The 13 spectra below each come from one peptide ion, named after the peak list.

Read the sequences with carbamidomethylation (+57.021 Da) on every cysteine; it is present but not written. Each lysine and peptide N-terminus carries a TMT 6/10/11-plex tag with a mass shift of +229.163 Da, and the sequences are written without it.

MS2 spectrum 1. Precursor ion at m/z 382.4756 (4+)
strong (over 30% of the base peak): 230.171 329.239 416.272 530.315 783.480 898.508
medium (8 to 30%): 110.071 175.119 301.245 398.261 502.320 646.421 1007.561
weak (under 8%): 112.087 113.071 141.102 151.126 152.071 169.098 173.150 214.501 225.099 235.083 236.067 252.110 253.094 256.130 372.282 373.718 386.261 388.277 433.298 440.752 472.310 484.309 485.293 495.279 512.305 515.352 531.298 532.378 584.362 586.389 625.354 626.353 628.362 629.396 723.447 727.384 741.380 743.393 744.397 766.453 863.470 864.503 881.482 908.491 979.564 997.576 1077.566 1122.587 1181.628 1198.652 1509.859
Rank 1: VSNVDHNKR (0.99)
PTMs: only the fixed ones; Molecular formula: C59[13C]8H113N19[15N]2O19; Calculated mass: 1525.8731 Da; Error: +0.1 ppm; Explained intensity: 79%; Backbone bonds with an ion: 8 of 8; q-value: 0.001; Observed mass: 1525.873 Da; Order not shown by the fragments: none
Peak identities: {"imm(H)": 110.07, "imm(R-NH3)": 112.09, "y1": 175.12, "int. DH-CO": 225.10, "whole tag": 230.17, "int. HN": 252.11, "int. DH": 253.09, "a1": 301.25, "b1": 329.24, "a2": 388.28, "b2-H2O": 398.26, "b2": 416.27, "y5-H2O++": 440.75, "int. NK": 472.31, "a3": 502.32, "b3-H2O": 512.31, "y2-NH3": 515.35, "b3": 530.32, "y2": 532.38, "y3-NH3": 629.40, "y3": 646.42, "b5-NH3": 727.38, "y4-NH3": 766.45, "y4": 783.48, "y5": 898.51, "y6-H2O": 979.56, "y6": 997.58, "y8-NH3": 1181.63, "y8": 1198.65}

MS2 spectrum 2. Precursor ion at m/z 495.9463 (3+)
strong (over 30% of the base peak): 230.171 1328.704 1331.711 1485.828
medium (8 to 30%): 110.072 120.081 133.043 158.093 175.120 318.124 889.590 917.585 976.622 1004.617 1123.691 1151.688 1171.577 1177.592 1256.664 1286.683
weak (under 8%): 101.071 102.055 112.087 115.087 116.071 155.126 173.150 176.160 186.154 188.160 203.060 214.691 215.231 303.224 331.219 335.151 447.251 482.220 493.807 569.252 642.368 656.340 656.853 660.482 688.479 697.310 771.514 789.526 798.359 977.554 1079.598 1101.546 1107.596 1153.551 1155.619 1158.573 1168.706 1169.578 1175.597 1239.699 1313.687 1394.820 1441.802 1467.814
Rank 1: TKTQSFCR (0.99)
PTMs: only the fixed ones; Molecular formula: C58[13C]8H110N16[15N]2O18S; Calculated mass: 1484.8175 Da; Error: -0.3 ppm; Explained intensity: 55%; Backbone bonds with an ion: 7 of 7; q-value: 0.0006; Observed mass: 1484.817 Da; Order not shown by the fragments: none
Peak identities: {"imm(Q)": 101.07, "imm(R-NH3)": 112.09, "imm(F)": 120.08, "imm(C(cam))": 133.04, "y1-NH3": 158.09, "y1": 175.12, "whole tag": 230.17, "a1": 303.22, "y2-NH3": 318.12, "b1": 331.22, "y2": 335.15, "y3": 482.22, "b5-H2O++": 493.81, "y4": 569.25, "a2": 660.48, "b2": 688.48, "y5": 697.31, "b3-H2O": 771.51, "b3": 789.53, "y6": 798.36, "a4": 889.59, "b4": 917.59, "a5": 976.62, "b5": 1004.62, "a6": 1123.69, "b6": 1151.69, "y7": 1155.62, "prec": 1485.83}

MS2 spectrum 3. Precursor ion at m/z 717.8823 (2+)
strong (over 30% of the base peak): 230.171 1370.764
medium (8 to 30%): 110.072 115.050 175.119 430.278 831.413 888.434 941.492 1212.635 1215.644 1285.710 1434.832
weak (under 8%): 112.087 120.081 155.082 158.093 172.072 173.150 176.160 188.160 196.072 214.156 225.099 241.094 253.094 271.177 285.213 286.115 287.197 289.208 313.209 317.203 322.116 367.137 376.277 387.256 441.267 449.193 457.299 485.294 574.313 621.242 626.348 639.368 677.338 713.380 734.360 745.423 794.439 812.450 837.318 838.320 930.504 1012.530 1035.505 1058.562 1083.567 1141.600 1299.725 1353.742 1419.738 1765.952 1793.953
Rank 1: M(ox)QGQSVEAALR (0.90)
PTMs: oxidation on M1; Molecular formula: C56[13C]4H104N17[15N]O20S; Calculated mass: 1433.7500 Da; Error: +0.1 ppm; Explained intensity: 27%; Backbone bonds with an ion: 5 of 10; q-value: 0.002; Observed mass: 1433.750 Da; Order not shown by the fragments: G3-Q4, S5-E7, A8-L10
Peak identities: {"imm(R-NH3)": 112.09, "y1-NH3": 158.09, "y1": 175.12, "whole tag": 230.17, "y2-NH3": 271.18, "y4": 430.28, "b2-CH4SO": 441.27, "b4-CH4SO": 626.35, "b5-CH4SO": 713.38, "y7": 745.42, "b6-CH4SO": 812.45, "y9": 930.50, "b7-CH4SO": 941.49, "b8-CH4SO": 1012.53, "y10": 1058.56, "b9-CH4SO": 1083.57}

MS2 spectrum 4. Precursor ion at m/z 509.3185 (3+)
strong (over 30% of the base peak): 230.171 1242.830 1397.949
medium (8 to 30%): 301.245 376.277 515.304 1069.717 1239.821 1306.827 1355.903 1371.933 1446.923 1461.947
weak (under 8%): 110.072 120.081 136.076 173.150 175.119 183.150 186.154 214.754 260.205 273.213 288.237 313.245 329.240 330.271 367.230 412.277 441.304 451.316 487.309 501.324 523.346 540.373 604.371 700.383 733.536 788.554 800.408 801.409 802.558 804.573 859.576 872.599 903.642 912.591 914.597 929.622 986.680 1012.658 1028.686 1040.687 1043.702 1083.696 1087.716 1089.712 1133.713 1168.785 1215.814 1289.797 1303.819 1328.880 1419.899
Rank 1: VM(ox)M(ox)VAKK (0.90)
PTMs: oxidation on M2 and oxidation on M3; Molecular formula: C59[13C]12H127N12[15N]3O16S2; Calculated mass: 1524.9340 Da; Error: -0.2 ppm; Explained intensity: 19%; Backbone bonds with an ion: 5 of 6; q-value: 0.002; Observed mass: 1524.934 Da; Order not shown by the fragments: none
Peak identities: {"whole tag": 230.17, "a1": 301.25, "b1": 329.24, "y1": 376.28, "b2-CH4SO": 412.28, "y2": 733.54, "y3": 804.57, "y4": 903.64, "y5-CH4SO": 986.68, "y6-CH4SO": 1133.71}

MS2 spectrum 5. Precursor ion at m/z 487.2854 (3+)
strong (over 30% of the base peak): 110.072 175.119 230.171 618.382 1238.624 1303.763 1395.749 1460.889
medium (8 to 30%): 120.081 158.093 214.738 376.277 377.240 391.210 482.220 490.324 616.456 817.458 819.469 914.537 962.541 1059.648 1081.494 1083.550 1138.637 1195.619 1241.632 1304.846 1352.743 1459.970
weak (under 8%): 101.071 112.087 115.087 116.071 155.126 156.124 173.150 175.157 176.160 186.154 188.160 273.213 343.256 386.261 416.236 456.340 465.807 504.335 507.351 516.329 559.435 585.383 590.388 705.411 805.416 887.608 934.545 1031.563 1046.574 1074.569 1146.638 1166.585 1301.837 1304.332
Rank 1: FLQHSNQK (0.99)
PTMs: only the fixed ones; Molecular formula: C60[13C]8H108N16[15N]2O17; Calculated mass: 1458.8349 Da; Error: -0.4 ppm; Explained intensity: 29%; Backbone bonds with an ion: 6 of 7; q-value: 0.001; Observed mass: 1458.834 Da; Order not shown by the fragments: S5-N6
Peak identities: {"imm(Q)": 101.07, "imm(H)": 110.07, "imm(F)": 120.08, "whole tag": 230.17, "y1": 376.28, "b1": 377.24, "b2": 490.32, "y2": 504.34, "a3": 590.39, "b3": 618.38, "y4": 705.41}

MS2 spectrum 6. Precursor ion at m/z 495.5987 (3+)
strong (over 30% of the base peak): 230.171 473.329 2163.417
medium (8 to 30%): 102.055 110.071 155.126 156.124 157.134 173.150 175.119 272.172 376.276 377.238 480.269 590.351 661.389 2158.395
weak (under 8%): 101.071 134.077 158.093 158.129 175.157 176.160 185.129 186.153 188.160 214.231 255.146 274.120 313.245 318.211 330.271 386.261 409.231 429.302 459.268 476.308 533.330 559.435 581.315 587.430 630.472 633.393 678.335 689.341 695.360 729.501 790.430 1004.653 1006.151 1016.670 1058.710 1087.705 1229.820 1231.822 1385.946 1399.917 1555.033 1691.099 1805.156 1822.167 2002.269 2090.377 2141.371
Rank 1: FVGGAENTAHPR (0.99)
PTMs: only the fixed ones; Molecular formula: C62[13C]4H102N19[15N]O19; Calculated mass: 1483.7735 Da; Error: +0.5 ppm; Explained intensity: 44%; Backbone bonds with an ion: 11 of 11; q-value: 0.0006; Observed mass: 1483.774 Da; Order not shown by the fragments: none
Peak identities: {"imm(E)": 102.06, "imm(H)": 110.07, "y1-NH3": 158.09, "y1": 175.12, "whole tag": 230.17, "y2-NH3": 255.15, "y2": 272.17, "b1": 377.24, "y3": 409.23, "b2": 476.31, "y4": 480.27, "b3": 533.33, "y5": 581.32, "b4": 590.35, "a5": 633.39, "b5": 661.39, "y6-NH3": 678.34, "y6": 695.36, "b6": 790.43}

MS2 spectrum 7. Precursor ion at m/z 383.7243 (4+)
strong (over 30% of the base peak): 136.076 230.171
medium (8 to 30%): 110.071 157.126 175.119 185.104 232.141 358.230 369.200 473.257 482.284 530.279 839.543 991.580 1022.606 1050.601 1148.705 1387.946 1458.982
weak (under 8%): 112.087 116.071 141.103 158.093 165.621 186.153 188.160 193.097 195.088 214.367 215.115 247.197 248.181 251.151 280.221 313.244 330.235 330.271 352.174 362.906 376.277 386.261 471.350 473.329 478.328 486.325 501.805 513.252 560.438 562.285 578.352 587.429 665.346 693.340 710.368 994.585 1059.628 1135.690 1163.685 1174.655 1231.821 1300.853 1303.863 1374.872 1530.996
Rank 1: QDGYKLHGR (0.99)
PTMs: only the fixed ones; Molecular formula: C62[13C]8H112N18[15N]2O18; Calculated mass: 1530.8673 Da; Error: +0.5 ppm; Explained intensity: 72%; Backbone bonds with an ion: 8 of 8; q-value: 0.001; Observed mass: 1530.868 Da; Order not shown by the fragments: none
Peak identities: {"imm(H)": 110.07, "imm(R-NH3)": 112.09, "imm(Y)": 136.08, "y1-NH3": 158.09, "y1": 175.12, "y3++": 185.10, "int. HG": 195.09, "y2-NH3": 215.12, "whole tag": 230.17, "y2": 232.14, "int. LH": 251.15, "a1": 330.24, "y3-NH3": 352.17, "b1": 358.23, "y3": 369.20, "int. KL": 471.35, "b2": 473.26, "y4": 482.28, "y6++": 501.81, "b3-NH3": 513.25, "b3": 530.28, "int. GYK": 578.35, "a4": 665.35, "b4": 693.34, "y5": 839.54, "a5": 1022.61, "b5": 1050.60, "y7": 1059.63, "a6": 1135.69, "b6": 1163.69, "y8": 1174.66}

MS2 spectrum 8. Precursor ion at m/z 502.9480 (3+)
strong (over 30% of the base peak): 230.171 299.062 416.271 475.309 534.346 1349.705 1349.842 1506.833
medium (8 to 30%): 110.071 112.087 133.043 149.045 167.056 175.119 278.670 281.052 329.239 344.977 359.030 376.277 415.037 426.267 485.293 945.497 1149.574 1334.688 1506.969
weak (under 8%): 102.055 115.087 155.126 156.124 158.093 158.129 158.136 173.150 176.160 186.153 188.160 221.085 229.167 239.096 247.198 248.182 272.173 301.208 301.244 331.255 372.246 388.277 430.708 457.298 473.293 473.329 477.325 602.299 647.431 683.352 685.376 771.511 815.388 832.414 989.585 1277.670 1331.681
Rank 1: GRPCCIGTK (0.90)
PTMs: only the fixed ones; Molecular formula: C57[13C]8H113N17[15N]2O17S2; Calculated mass: 1505.8212 Da; Error: +0.6 ppm; Explained intensity: 28%; Backbone bonds with an ion: 4 of 8; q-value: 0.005; Observed mass: 1505.822 Da; Order not shown by the fragments: G1-C5
Peak identities: {"imm(R-NH3)": 112.09, "imm(C(cam))": 133.04, "whole tag": 230.17, "y1": 376.28, "b2-NH3": 426.27, "b5++": 430.71, "y2": 477.33, "y3": 534.35, "y4": 647.43, "b4-NH3": 683.35, "prec": 1506.83}

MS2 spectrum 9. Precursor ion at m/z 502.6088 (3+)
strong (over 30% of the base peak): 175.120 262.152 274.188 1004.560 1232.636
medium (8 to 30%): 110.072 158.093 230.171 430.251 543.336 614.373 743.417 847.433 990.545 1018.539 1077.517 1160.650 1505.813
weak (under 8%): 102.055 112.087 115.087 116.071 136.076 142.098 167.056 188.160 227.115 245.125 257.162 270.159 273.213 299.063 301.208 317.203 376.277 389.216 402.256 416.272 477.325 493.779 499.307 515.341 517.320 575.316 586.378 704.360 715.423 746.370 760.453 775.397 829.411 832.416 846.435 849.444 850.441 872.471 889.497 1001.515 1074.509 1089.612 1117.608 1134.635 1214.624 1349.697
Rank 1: SVTSREEVDVR (0.99)
PTMs: only the fixed ones; Molecular formula: C59[13C]4H109N18[15N]O23; Calculated mass: 1504.8048 Da; Error: -0.2 ppm; Explained intensity: 52%; Backbone bonds with an ion: 9 of 10; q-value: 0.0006; Observed mass: 1504.805 Da; Order not shown by the fragments: S4-R5
Peak identities: {"imm(E)": 102.06, "imm(R-NH3)": 112.09, "y1-NH3": 158.09, "y1": 175.12, "whole tag": 230.17, "y2-NH3": 257.16, "y2": 274.19, "b1": 317.20, "y3": 389.22, "b2": 416.27, "b3-H2O": 499.31, "b3": 517.32, "y6": 746.37, "b5": 760.45, "b6-NH3": 872.47, "b6": 889.50, "a7": 990.55, "b7-NH3": 1001.52, "b7": 1018.54, "a8": 1089.61, "b8": 1117.61, "b9-H2O": 1214.62, "b9": 1232.64, "prec": 1505.81}

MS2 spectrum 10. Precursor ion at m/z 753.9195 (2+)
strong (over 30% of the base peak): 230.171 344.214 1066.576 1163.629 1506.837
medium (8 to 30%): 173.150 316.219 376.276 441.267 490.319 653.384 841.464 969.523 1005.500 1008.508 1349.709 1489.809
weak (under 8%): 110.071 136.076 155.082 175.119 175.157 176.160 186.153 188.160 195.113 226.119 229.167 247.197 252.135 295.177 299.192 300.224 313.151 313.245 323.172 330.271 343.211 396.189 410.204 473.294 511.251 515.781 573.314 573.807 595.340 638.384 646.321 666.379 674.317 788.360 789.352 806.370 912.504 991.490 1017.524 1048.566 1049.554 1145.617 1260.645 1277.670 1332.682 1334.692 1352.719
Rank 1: NPPGASTYNK (0.99)
PTMs: only the fixed ones; Molecular formula: C61[13C]8H109N15[15N]2O20; Calculated mass: 1505.8244 Da; Error: +0.0 ppm; Explained intensity: 81%; Backbone bonds with an ion: 8 of 9; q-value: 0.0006; Observed mass: 1505.824 Da; Order not shown by the fragments: S6-T7
Peak identities: {"imm(Y)": 136.08, "int. PG": 155.08, "int. PP": 195.11, "int. PGA": 226.12, "whole tag": 230.17, "int. PPG": 252.14, "int. PGAS": 313.15, "a1": 316.22, "int. PPGA": 323.17, "b1": 344.21, "y1": 376.28, "int. PPGAS": 410.20, "b2": 441.27, "y2-NH3": 473.29, "y2": 490.32, "int. PPGAST": 511.25, "y9-H2O++": 573.31, "y9-NH3++": 573.81, "b4": 595.34, "a5": 638.38, "y3": 653.38, "b5": 666.38, "y5": 841.46, "y6": 912.50, "y7": 969.52, "b8": 1017.52, "y8-H2O": 1048.57, "y8-NH3": 1049.55, "y8": 1066.58, "y9-H2O": 1145.62, "y9": 1163.63, "prec": 1506.84}

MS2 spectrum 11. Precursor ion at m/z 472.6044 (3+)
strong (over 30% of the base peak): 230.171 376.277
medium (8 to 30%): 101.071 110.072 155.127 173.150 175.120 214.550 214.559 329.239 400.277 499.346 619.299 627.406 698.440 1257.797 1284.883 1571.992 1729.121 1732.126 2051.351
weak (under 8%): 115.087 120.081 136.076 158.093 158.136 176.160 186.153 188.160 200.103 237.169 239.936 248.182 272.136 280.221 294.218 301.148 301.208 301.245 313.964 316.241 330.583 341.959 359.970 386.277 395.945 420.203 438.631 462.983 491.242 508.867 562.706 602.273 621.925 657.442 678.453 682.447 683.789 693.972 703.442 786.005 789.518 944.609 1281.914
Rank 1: VAVQAVQAMNR (0.99)
PTMs: only the fixed ones; Molecular formula: C57[13C]4H107N18[15N]O17S; Calculated mass: 1414.7918 Da; Error: -0.3 ppm; Explained intensity: 38%; Backbone bonds with an ion: 9 of 10; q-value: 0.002; Observed mass: 1414.791 Da; Order not shown by the fragments: M9-N10
Peak identities: {"imm(Q)": 101.07, "y1-NH3": 158.09, "y1": 175.12, "whole tag": 230.17, "y2-NH3": 272.14, "a1": 301.25, "b1": 329.24, "b2": 400.28, "y3": 420.20, "y4": 491.24, "b3": 499.35, "y5-NH3": 602.27, "y5": 619.30, "b4": 627.41, "b5": 698.44}

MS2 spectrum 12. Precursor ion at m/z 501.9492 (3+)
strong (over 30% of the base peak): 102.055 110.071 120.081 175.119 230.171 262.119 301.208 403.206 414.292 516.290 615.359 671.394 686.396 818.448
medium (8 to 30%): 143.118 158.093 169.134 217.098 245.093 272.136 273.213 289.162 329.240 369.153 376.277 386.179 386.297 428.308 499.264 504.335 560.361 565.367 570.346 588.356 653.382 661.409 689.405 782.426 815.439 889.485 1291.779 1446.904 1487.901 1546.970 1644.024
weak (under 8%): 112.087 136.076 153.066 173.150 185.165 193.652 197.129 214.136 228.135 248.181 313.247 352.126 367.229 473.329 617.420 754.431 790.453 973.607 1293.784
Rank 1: AISSTEAVLNNR (0.99)
PTMs: only the fixed ones; Molecular formula: C60[13C]4H111N18[15N]O22; Calculated mass: 1502.8256 Da; Error: +0.1 ppm; Explained intensity: 59%; Backbone bonds with an ion: 10 of 11; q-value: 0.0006; Observed mass: 1502.826 Da; Order not shown by the fragments: none
Peak identities: {"imm(E)": 102.06, "imm(R-NH3)": 112.09, "y1-NH3": 158.09, "y1": 175.12, "int. LN": 228.14, "whole tag": 230.17, "y2-NH3": 272.14, "a1": 273.21, "y2": 289.16, "b1": 301.21, "y3-NH3": 386.18, "a2": 386.30, "y3": 403.21, "b2": 414.29, "a3": 473.33, "y4-NH3": 499.26, "y4": 516.29, "a4": 560.36, "b4-H2O": 570.35, "b4": 588.36, "y5": 615.36, "a5": 661.41, "b5-H2O": 671.39, "y6": 686.40, "b5": 689.41, "a6": 790.45, "y7": 815.44, "b6": 818.45, "b7": 889.49}

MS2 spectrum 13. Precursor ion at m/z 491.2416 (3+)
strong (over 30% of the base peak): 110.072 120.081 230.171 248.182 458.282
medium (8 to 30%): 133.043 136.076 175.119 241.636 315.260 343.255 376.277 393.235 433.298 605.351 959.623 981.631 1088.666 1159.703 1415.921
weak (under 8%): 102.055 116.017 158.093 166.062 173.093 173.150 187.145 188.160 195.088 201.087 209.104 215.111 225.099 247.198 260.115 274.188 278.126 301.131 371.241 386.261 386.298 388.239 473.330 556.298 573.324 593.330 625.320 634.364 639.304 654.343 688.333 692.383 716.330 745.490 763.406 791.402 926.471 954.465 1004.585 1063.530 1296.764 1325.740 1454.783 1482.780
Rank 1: YYCYCGK (0.90)
PTMs: only the fixed ones; Molecular formula: C61[13C]8H100N12[15N]2O17S2; Calculated mass: 1470.7041 Da; Error: -0.8 ppm; Explained intensity: 22%; Backbone bonds with an ion: 6 of 6; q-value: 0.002; Observed mass: 1470.703 Da; Order not shown by the fragments: none
Peak identities: {"imm(C(cam))": 133.04, "imm(Y)": 136.08, "whole tag": 230.17, "y1": 376.28, "b1": 393.24, "y2": 433.30, "b2": 556.30, "y3": 593.33, "a3": 688.33, "b3": 716.33}

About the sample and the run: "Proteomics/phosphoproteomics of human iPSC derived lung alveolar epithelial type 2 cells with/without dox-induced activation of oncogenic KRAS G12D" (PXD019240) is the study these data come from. The sample was taken from Homo sapiens. Proteins were subjected to digestion with trypsin. Instrument of acquisition: Q Exactive HF-X. Processing: isotope clusters collapsed and converted to charge 1; other peaks left as measured.